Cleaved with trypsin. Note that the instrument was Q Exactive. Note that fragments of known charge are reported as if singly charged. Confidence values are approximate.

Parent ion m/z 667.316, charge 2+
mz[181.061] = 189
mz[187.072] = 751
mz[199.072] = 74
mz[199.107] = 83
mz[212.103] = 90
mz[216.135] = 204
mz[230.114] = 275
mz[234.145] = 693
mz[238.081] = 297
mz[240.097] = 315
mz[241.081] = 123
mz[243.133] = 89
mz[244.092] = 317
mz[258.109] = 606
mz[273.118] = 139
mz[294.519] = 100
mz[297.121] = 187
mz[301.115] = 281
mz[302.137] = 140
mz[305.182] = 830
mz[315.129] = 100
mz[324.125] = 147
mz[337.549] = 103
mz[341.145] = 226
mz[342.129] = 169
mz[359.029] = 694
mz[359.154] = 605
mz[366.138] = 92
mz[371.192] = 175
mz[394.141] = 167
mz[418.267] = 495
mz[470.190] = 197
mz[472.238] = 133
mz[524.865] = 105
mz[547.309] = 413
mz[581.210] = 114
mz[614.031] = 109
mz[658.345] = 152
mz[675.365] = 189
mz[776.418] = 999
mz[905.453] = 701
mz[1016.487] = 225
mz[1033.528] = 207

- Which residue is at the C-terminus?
  Lysine, i.e. K.

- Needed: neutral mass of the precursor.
  1332.617 Da, where the mass equals 2 times (m/z − 1.00728).

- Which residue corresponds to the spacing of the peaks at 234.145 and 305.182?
  Measured gap 71.037 versus residue mass 71.037: a match to alanine (A).

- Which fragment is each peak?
  187.072 internal GE | 212.103 internal TQ-18 | 216.135 y2-18 | 230.114 internal TQ | 234.145 y2 | 240.097 internal EQ-18 | 243.133 internal EL | 244.092 internal GGE | 258.109 internal EQ | 273.118 a4 | 297.121 internal GEQ-18 | 301.115 b4 | 305.182 y3 | 315.129 internal GEQ | 371.192 internal QEL | 418.267 y4 | 472.238 internal TQEL | 547.309 y5 | 658.345 y6-17 | 675.365 y6 | 776.418 y7 | 905.453 y8 | 1016.487 y9-17 | 1033.528 y9

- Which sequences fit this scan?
  GGGEQETQELASK - firm, 99%